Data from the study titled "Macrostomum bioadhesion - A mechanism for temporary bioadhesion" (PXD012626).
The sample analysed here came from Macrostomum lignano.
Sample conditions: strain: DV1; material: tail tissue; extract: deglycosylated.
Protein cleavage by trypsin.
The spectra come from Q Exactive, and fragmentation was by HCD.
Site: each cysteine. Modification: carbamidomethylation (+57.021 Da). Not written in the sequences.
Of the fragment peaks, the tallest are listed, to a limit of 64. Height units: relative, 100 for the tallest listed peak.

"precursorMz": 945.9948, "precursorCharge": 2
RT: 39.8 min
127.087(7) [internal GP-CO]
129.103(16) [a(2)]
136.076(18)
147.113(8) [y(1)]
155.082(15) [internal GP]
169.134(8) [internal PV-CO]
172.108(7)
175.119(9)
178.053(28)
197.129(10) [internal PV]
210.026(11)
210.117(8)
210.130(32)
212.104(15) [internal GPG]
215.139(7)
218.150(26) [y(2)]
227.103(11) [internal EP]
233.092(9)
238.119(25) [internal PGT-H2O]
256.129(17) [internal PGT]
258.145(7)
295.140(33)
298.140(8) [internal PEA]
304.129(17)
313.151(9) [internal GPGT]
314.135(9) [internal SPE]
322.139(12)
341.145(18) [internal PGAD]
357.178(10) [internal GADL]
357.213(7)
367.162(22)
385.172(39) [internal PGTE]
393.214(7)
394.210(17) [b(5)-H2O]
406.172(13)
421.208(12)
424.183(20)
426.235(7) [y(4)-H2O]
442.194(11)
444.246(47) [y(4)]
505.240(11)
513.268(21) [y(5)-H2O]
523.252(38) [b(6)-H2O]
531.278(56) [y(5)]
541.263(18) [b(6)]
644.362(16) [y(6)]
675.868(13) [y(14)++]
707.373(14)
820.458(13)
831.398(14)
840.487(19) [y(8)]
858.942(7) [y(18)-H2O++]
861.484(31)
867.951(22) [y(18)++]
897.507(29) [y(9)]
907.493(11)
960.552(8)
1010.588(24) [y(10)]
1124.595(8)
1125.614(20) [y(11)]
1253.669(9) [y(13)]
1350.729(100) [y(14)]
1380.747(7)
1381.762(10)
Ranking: {"VGPGTEPGADLGPVISPEAK": "confident"}
PTMs: none
Monoisotopic mass: 1889.9735 Da
Backbone bonds with an ion: 12 of 19
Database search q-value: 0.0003
Residues the ladder does not order: V1-G2, P3-E6, G8-A9, P13-V14, P17-E18